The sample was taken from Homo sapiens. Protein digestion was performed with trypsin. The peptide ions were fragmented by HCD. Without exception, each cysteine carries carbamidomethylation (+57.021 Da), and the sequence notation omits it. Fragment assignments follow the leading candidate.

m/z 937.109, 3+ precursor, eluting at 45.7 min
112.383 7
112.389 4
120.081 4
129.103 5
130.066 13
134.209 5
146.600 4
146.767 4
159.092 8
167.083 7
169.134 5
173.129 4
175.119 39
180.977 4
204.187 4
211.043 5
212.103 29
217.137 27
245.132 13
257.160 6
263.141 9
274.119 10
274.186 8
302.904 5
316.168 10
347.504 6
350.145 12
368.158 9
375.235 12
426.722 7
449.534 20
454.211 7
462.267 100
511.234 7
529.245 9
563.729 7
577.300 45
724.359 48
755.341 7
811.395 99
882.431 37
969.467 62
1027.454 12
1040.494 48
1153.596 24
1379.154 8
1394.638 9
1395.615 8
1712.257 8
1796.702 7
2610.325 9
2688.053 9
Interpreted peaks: y1 at 175.119, y2 at 274.186, y3 at 375.235, y4 at 462.267, y5 at 577.300, y6 at 724.359, y7 at 811.395, y8 at 882.431, y9 at 969.467, y10 at 1040.494, y11 at 1153.596, b2 at 274.119, b5 at 529.245, y2-NH3 at 257.160, b4-H2O at 454.211, b5-H2O at 511.234, int. NP at 212.103, int. IM-CO at 217.137, int. IM at 245.132, int. MLA at 316.168, imm(F) at 120.081, imm(W) at 159.092
Sequence: WSPTGPATSNPNSN[Deamidated]IMLASASFDSTVR, probability 0.45 or WSPTGPATSN[Deamidated]PNSNIMLASASFDSTVR, probability 0.25 or WSPTGPATSNPN[Deamidated]SNIMLASASFDSTVR, probability 0.25
Same sequence; the site is what is uncertain.
Protein: F-box-like/WD repeat-containing protein TBL1X (TBL1X, O60907)
Position in protein: 462-488
Observed mass: 2808.305 Da